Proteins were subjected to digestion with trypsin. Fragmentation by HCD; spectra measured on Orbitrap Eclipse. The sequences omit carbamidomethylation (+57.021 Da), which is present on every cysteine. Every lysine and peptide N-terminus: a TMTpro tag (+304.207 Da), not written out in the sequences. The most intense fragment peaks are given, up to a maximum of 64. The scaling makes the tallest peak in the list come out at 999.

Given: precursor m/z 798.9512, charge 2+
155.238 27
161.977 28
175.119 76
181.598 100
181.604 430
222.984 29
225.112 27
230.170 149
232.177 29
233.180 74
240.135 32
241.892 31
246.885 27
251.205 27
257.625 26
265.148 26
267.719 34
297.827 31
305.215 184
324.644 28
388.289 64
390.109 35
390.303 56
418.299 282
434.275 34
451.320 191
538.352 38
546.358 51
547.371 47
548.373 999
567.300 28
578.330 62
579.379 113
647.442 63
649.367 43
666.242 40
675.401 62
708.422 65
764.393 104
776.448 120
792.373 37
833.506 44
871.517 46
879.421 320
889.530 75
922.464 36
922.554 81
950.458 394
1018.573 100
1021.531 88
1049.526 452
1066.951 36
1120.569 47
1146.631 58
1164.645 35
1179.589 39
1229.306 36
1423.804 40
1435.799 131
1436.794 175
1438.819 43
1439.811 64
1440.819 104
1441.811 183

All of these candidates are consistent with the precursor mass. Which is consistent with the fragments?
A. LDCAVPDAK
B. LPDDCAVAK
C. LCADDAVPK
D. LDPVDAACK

C, LCADDAVPK.

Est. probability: 0.99
Labelled peaks:
m/z 451.320: y1
m/z 548.373: y2
m/z 647.442: y3
m/z 833.506: y5
m/z 418.299: b1
m/z 578.330: b2
m/z 649.367: b3
m/z 764.393: b4
m/z 879.421: b5
m/z 950.458: b6
m/z 1049.526: b7
m/z 390.303: a1
m/z 922.464: a6
m/z 1021.531: a7
m/z 305.215: tag ion